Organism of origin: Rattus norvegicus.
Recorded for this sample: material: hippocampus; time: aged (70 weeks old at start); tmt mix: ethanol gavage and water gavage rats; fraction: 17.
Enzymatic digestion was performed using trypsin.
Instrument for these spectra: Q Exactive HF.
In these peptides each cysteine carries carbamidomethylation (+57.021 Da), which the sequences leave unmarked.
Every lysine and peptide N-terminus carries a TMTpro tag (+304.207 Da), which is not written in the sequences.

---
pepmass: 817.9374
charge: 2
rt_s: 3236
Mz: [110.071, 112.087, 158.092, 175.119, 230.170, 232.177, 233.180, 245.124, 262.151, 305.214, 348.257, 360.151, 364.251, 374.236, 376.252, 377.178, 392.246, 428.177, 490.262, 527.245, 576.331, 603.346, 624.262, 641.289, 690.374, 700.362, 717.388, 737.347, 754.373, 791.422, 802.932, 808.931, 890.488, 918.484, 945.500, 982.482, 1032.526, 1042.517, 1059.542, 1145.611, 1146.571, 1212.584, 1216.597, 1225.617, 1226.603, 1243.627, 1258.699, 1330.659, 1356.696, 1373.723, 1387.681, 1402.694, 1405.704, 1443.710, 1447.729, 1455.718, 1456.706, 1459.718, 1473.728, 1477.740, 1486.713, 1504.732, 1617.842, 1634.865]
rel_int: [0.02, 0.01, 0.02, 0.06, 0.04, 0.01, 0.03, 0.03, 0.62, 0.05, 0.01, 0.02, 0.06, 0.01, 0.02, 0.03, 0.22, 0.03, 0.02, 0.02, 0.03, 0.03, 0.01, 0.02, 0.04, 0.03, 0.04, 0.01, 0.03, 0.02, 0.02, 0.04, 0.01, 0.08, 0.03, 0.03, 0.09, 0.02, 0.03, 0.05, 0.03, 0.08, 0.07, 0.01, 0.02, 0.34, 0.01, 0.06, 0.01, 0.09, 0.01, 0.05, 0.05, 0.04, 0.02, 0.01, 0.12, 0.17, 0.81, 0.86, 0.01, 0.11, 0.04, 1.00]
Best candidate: SPSNEVNLLDSR
Probability: 99%
Formula: C62[13C]7H116N18[15N]2O25
Theoretical neutral mass: 1633.8596 Da
Bonds covered: 10 of 11
Protein match: Ephrin type-A receptor 5 (Epha5, P54757)
Protein positions: 58-69
Peptide ends: one end was not made by the enzyme
Interpreted peaks:
| m/z | ion |
|---|---|
| 112.087 | immonium R-NH3 |
| 158.092 | y1-NH3 |
| 175.119 | y1 |
| 245.124 | y2-NH3 |
| 262.151 | y2 |
| 305.214 | intact tag |
| 360.151 | y3-NH3 |
| 364.251 | a1 |
| 377.178 | y3 |
| 392.246 | b1 |
| 428.177 | internal PSNE |
| 490.262 | y4 |
| 527.245 | internal PSNEV |
| 576.331 | b3 |
| 603.346 | y5 |
| 641.289 | internal PSNEVN |
| 690.374 | b4 |
| 700.362 | y6-NH3 |
| 717.388 | y6 |
| 808.931 | precursor-H2O 2+ |
| 890.488 | a6 |
| 918.484 | b6 |
| 945.500 | y8 |
| 1032.526 | b7 |
| 1042.517 | y9-NH3 |
| 1059.542 | y9 |
| 1145.611 | b8 |
| 1146.571 | y10 |
| 1225.617 | y11-H2O |
| 1226.603 | y11-NH3 |
| 1243.627 | y11 |
| 1258.699 | b9 |
| 1356.696 | b10-NH3 |
| 1373.723 | b10 |
| 1634.865 | precursor |